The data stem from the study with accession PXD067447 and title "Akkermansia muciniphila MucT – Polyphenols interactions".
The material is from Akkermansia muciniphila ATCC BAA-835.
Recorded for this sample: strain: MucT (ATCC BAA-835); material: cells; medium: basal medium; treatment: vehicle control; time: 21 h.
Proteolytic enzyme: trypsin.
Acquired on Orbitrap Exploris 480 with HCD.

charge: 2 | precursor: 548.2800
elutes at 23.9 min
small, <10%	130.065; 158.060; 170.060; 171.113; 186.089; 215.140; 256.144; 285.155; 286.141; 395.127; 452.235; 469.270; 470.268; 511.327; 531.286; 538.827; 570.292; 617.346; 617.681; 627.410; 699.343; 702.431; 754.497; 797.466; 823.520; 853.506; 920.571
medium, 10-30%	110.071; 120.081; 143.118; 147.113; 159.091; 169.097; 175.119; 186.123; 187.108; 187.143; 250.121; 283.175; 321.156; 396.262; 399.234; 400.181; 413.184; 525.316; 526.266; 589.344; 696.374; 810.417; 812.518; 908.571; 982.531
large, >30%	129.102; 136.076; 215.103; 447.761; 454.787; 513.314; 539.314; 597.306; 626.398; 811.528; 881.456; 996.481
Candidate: VDANVALYCK
Chance of being right: 0.99
Precursor error: +2.2 ppm
Cleavages seen: 9 of 9
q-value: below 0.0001
Observed mass: 1094.545 Da
Matched peaks: 129.102 y1-H2O; 136.076 imm. Y; 147.113 y1; 187.108 a2; 215.103 b2; 250.121 y2; 285.155 internal ANV; 286.141 b3; 400.181 b4; 413.184 y3; 526.266 y4; 570.292 b6; 597.306 y5; 696.374 y6; 810.417 y7; 881.456 y8; 996.481 y9
Apparently also in the isolation window: WPGKIPAGIR, charge 2, m/z 547.83; its peaks: 175.119 y1; 513.314 y5; 626.398 y6; 754.497 y7; 908.571 y9